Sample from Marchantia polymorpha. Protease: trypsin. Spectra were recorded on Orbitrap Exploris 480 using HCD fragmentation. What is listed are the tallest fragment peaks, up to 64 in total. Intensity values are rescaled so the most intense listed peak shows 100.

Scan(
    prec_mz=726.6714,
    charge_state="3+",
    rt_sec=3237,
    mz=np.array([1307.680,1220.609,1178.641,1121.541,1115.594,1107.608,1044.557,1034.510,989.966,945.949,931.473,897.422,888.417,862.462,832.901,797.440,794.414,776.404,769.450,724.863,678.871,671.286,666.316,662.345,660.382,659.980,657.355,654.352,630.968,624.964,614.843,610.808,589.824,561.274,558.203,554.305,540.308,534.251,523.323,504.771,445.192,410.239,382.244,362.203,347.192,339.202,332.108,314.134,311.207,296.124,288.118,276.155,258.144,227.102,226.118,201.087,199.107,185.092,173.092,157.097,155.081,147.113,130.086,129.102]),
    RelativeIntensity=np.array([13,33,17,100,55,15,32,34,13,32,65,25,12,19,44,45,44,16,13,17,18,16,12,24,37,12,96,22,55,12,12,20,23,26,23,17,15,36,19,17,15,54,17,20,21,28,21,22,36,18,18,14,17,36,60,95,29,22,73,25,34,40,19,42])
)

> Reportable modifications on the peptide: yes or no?
No.

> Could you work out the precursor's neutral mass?
Using (m/z − 1.00728) × 3, the mass is 2176.992 Da.

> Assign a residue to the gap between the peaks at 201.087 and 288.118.
The gap equals 87.031 and corresponds to serine (S), which has a residue mass of 87.032.

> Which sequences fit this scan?
AESPESEDLVSGDSLKGDSQK
P(correct): 0.99
Could also be: none

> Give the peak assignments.
y1-H2O at 129.102, y1-NH3 at 130.086, y1 at 147.113, a2 at 173.092, b2 at 201.087, y2-NH3 at 258.144, b3 at 288.118, internal-ESP-H2O at 296.124, internal-ESP at 314.134, internal-SED at 332.108, y3 at 362.203, internal-SEDL at 445.192, y5 at 534.251, internal-PESED at 558.203, y11 2+ at 561.274, y12 2+ at 610.808, y18 3+ at 630.968, y19 3+ at 659.980, y6 at 662.345, internal-PESEDL at 671.286, y14 2+ at 724.863, y16 2+ at 832.901, y8 at 862.462, y17-H2O 2+ at 888.417, y17 2+ at 897.422, y18 2+ at 945.949, y10 at 1034.510, y11 at 1121.541, y12 at 1220.609